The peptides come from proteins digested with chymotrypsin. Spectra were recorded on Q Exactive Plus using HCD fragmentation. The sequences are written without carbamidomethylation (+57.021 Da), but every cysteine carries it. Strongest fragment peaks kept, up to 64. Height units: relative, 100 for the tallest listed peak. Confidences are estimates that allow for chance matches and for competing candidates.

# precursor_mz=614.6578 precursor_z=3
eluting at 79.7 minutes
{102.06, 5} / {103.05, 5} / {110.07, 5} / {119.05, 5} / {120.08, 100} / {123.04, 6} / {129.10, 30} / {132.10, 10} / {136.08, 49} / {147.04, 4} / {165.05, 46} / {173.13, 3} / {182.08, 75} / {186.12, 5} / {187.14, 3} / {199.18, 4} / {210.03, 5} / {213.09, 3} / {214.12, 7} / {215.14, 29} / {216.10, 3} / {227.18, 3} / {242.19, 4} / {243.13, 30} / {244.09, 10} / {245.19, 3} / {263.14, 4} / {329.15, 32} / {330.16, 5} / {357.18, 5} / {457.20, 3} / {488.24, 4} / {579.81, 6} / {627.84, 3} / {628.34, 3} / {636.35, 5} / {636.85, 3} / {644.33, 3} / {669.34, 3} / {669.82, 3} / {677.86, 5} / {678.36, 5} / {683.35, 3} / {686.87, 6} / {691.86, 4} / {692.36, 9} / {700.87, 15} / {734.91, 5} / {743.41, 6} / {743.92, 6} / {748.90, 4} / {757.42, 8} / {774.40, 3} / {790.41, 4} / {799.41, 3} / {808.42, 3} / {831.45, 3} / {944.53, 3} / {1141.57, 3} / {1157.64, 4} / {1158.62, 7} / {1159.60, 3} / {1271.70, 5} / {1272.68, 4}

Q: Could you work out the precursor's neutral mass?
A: 1840.952 Da, obtained as 3 × (m/z − 1.00728).

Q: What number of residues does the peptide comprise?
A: 16 residues in total.

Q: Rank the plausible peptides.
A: LESSAKSKINVNEIFY, 99%

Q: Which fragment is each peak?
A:
- 102.06: imm(E)
- 120.08: imm(F)
- 136.08: imm(Y)
- 182.08: y1
- 186.12: internal NV-CO
- 214.12: internal NV
- 215.14: a2
- 216.10: internal NE-CO
- 242.19: internal KI
- 243.13: b2
- 244.09: internal NE
- 329.15: y2
- 330.16: b3
- 357.18: internal NEI
- 457.20: internal NVNE
- 488.24: b5
- 627.84: b12-NH3 2+
- 628.34: b12-NH3 2+ M+1
- 636.35: b12 2+
- 691.86: b13-H2O 2+
- 692.36: b13-NH3 2+
- 700.87: b13 2+
- 748.90: b14-NH3 2+
- 757.42: b14 2+
- 831.45: b8
- 944.53: b9
- 1157.64: b11
- 1271.70: b12

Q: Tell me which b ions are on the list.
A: b2, b3, b5, b8, b9, b11, b12, b13 and b14.

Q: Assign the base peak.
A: The signal at m/z 120.08 corresponds to imm(F), namely the immonium ion of phenylalanine.

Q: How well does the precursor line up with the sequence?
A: Calculation gives m/z 614.6596, hence an error of -3.0 ppm.

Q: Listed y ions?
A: y1 and y2.